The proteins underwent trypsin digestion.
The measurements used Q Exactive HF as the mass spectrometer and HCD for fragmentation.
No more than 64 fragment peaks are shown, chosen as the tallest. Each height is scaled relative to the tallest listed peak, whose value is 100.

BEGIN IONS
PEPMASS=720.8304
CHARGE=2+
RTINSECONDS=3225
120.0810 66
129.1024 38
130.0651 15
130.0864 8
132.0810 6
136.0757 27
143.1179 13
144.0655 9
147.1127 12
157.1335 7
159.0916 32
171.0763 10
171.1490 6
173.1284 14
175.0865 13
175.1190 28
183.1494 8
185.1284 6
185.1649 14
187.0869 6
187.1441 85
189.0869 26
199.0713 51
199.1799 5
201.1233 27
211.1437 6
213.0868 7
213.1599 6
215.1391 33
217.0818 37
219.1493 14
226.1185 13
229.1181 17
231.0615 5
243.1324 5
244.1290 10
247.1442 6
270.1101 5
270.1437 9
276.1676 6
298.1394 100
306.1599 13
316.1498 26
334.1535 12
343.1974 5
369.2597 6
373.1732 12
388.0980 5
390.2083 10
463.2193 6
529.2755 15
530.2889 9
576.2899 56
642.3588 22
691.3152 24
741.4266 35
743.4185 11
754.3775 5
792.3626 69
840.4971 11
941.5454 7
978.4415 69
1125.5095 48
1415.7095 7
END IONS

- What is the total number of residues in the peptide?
  Peptide length = 11 residues.

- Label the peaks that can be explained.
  [(175.1190, "y1"), (276.1676, "y2"), (390.2083, "y3"), (576.2899, "y4"), (691.3152, "y5"), (792.3626, "y6"), (978.4415, "y7"), (1125.5095, "y8"), (217.0818, "b2"), (316.1498, "b3"), (463.2193, "b4"), (199.0713, "b2-18"), (298.1394, "b3-18"), (189.0869, "a2"), (173.1284, "internal TV-28"), (201.1233, "internal TV"), (219.1493, "internal VF-28"), (247.1442, "internal VF"), (306.1599, "internal FW-28"), (334.1535, "internal FW"), (120.0810, "F immonium"), (159.0916, "W immonium")]

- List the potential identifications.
  DTVFWTDWNTR
Match confidence: 99%

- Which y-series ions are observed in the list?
  y1, y2, y3, y4, y5, y6, y7 and y8.

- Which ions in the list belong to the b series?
  b2, b3 and b4.